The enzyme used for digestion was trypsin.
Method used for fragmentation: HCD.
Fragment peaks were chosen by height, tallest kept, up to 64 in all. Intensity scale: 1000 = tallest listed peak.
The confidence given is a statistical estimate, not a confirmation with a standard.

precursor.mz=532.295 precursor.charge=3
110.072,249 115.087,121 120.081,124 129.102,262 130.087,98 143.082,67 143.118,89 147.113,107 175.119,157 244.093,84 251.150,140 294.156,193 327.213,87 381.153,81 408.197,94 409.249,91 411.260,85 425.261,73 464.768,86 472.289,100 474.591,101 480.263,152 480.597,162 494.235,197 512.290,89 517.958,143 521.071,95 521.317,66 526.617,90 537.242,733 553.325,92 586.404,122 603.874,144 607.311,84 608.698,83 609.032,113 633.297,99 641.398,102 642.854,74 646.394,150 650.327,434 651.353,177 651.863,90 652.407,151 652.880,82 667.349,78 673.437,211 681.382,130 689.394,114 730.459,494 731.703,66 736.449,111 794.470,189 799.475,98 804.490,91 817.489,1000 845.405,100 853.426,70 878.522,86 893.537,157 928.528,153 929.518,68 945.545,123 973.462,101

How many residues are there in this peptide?
It has 14 residues.

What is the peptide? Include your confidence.
[+43.0058]-LHNELQSGSLRLGK (very strong)

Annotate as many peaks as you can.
[(110.072, "immonium H"), (129.102, "a1"), (130.087, "y1-NH3"), (147.113, "y1"), (244.093, "int. NE"), (294.156, "b2"), (327.213, "int. RLG"), (381.153, "int. HNE"), (408.197, "b3"), (409.249, "y8++"), (464.768, "y9-NH3++"), (480.263, "y13+++"), (480.597, "y13+++ 13C"), (494.235, "int. HNEL"), (526.617, "parent-NH3+++"), (537.242, "b4"), (586.404, "y5"), (633.297, "b5-NH3"), (642.854, "y12-NH3++"), (650.327, "b5"), (673.437, "y6"), (730.459, "y7"), (799.475, "y8-H2O"), (817.489, "y8"), (928.528, "y9-NH3"), (945.545, "y9")]